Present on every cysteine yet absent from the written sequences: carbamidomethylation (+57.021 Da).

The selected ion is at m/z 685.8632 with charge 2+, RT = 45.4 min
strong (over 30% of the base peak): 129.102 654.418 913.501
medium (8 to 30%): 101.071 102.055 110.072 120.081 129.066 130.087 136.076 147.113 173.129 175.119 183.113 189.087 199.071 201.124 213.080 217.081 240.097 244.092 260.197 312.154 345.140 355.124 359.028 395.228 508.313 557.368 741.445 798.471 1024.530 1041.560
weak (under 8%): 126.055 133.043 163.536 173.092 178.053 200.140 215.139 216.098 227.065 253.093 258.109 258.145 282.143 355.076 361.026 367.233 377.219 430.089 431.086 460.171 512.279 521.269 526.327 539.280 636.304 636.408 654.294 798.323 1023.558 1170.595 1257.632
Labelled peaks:
- 101.07: immonium Q
- 102.06: immonium E
- 129.10: y1-H2O+
- 130.09: y1-NH3+
- 147.11: y1+
- 173.13: a2+
- 183.11: b2-H2O+
- 189.09: SE-CO internal
- 199.07: SE-H2O internal
- 201.12: b2+
- 216.10: QD-CO internal
- 217.08: SE internal
- 240.10: EQ-H2O internal
- 244.09: QD internal
- 258.11: EQ internal
- 260.20: y2+
- 282.14: SPP internal
- 312.15: b3-H2O+
- 345.14: SEQ internal
- 395.23: PPSI internal
- 460.17: SEQD internal
- 508.31: PPSII internal
- 512.28: y10-H2O++
- 557.37: y5+
- 636.41: y6-H2O+
- 654.42: y6+
- 741.45: y7+
- 798.47: y8+
- 913.50: y9+
- 1023.56: y10-H2O+
- 1024.53: y10-NH3+
- 1041.56: y10+
- 1170.60: y11+
- 1257.63: y12+
Proposed sequence: ISEQDGSPPSIIK
Probability: 99%
PTMs: none; Elemental formula: C59H99N15O22; Calculated monoisotopic mass: 1369.7089 Da; Intensity explained: 73%; Bonds covered: 10 of 12; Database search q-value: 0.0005; Protein match: CD109 antigen (DPMN_116580, A0A9D4QU28); Location: 444-456; Protein's organism: Dreissena polymorpha; Order taken from the database: P9-I11

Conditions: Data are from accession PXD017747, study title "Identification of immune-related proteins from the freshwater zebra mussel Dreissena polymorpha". The origin of the sample is Dreissena polymorpha. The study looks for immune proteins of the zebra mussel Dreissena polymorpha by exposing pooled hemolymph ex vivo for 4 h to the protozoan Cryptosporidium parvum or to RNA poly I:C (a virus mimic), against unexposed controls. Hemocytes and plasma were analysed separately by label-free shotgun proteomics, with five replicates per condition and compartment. Proteins were proteolysed with trypsin. The mass spectrometer was Q Exactive HF.